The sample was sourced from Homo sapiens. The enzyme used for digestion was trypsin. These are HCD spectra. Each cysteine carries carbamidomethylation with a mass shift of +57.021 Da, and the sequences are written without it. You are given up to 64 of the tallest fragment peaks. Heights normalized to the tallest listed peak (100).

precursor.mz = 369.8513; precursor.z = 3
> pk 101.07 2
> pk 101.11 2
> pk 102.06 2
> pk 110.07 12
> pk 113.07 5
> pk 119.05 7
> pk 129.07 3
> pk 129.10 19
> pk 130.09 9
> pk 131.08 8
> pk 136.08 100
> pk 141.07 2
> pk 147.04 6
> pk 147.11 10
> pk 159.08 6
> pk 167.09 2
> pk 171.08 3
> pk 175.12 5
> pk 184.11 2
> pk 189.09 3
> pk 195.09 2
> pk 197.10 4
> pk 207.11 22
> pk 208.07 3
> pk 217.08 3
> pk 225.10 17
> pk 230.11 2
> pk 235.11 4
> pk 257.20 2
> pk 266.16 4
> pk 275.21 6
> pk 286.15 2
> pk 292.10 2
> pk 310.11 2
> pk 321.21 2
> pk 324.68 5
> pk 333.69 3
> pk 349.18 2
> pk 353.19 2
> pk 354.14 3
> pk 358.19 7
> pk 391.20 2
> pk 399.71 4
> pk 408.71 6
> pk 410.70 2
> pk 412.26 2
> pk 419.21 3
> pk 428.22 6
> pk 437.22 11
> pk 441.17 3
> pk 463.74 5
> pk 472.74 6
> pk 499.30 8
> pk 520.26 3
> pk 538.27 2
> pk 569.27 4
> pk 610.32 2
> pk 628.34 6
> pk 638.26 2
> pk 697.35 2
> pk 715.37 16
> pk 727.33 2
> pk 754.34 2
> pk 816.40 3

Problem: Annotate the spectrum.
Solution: 147.11 is y1, 275.21 is y2, 412.26 is y3, 499.30 is y4, 628.34 is y5, 715.37 is y6, 358.19 is y6²⁺, 408.71 is y7²⁺, 437.22 is y8²⁺, 472.74 is y9²⁺, 235.11 is b2, 129.10 is y1-H2O, 130.09 is y1-NH3, 257.20 is y2-H2O, 610.32 is y5-H2O, 349.18 is y6-H2O²⁺, 399.71 is y7-H2O²⁺, 428.22 is y8-H2O²⁺, 463.74 is y9-H2O²⁺, 207.11 is a2, 101.07 is int(AG-CO), 129.07 is int(AG), 131.08 is int(GT-CO), 141.07 is int(GT-H2O), 159.08 is int(GT), 171.08 is int(TS-H2O), 189.09 is int(TS), 197.10 is int(SH-CO), 217.08 is int(SE), 225.10 is int(SH), 230.11 is int(AGT), 266.16 is int(HK), 353.19 is int(SHK), 354.14 is int(ESH), 441.17 is int(SESH), 101.11 is imm K, 102.06 is imm E, 110.07 is imm H, 136.08 is imm Y

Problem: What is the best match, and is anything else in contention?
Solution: YAGTSESHKK (99%)